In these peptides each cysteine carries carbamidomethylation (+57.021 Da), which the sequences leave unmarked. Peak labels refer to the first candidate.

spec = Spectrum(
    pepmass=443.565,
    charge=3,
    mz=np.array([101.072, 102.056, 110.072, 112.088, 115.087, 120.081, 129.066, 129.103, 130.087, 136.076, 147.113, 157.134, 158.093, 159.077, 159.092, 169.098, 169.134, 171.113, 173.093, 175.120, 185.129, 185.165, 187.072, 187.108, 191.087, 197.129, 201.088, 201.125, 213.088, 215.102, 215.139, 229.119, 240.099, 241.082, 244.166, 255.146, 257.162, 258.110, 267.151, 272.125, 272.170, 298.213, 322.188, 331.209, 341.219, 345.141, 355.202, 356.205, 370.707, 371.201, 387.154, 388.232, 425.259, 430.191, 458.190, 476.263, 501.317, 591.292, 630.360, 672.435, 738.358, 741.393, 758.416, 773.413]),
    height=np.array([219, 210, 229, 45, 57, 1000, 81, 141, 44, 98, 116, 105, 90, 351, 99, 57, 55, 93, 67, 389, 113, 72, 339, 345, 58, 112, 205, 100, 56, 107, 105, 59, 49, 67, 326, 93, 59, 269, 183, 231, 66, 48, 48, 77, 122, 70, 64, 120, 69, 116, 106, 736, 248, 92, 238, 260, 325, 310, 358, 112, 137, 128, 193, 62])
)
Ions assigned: {"y4": 388.23, "y1": 175.12, "y6": 630.36, "a2": 159.08, "b2": 187.07, "y5": 501.32, "b3": 258.11, "b5": 458.19, "internal AAE": 272.13, "Q immonium": 101.07, "E immonium": 102.06, "y7": 758.42, "y7-NH3": 741.39, "y4-NH3": 371.20, "b4": 387.15, "y1-NH3": 158.09, "y3": 331.21, "y7-H2O++": 370.71, "y2-NH3": 257.16, "b3-H2O": 240.10, "R-NH3 immonium": 112.09}
ID: DAAEAIQELGGVR (confidence 0.99)
Calculated mass: 1327.6732 Da
Explained intensity: 43%
Protein match: Transketolase 2 (tktB, A0ABY3YVY9)
Location: 269-281
Protein's organism: Streptomyces rimosus
Observed mass: 1327.673 Da

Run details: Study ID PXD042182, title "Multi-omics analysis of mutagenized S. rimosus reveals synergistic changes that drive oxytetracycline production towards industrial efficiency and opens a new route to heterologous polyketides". Sample source (organism): Streptomyces rimosus subsp. rimosus. Conditions of this sample: material: cells. Digest: trypsin. The instrument used was Q Exactive HF. The software merged each recognised isotope cluster into one peak at charge 1.